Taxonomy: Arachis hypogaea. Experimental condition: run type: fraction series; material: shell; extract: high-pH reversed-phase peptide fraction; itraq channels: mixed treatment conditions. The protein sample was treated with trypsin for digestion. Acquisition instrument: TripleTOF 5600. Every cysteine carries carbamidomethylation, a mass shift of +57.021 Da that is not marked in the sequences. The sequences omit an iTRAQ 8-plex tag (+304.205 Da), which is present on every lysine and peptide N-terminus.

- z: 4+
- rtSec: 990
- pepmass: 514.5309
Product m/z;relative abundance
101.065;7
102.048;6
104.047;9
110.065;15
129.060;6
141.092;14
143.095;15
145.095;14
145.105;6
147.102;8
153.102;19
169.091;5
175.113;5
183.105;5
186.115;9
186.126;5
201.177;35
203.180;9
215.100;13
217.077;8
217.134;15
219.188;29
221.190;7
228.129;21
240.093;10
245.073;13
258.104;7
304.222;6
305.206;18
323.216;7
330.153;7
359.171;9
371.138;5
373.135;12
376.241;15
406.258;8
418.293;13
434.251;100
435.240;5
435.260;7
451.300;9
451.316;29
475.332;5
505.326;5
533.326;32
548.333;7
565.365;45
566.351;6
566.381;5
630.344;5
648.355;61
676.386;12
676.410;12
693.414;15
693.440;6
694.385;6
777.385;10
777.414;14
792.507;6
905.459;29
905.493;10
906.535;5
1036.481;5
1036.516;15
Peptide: EVDEQMINVQNK 50%; else EVDEQMLNVQNK 50%
Observed mass: 2054.094 Da
Peak identities (first sequence): DEQ internal at 373.135; a1 at 406.258; b1 at 434.251; y1 at 451.316; a2 at 505.326; b2 at 533.326; y2-NH3 at 548.333; y2 at 565.365; b3-H2O at 630.344; b3 at 648.355; y3-NH3 at 676.386; y3 at 693.414; b4 at 777.385; b5 at 905.459; y5 at 906.535; b6 at 1036.481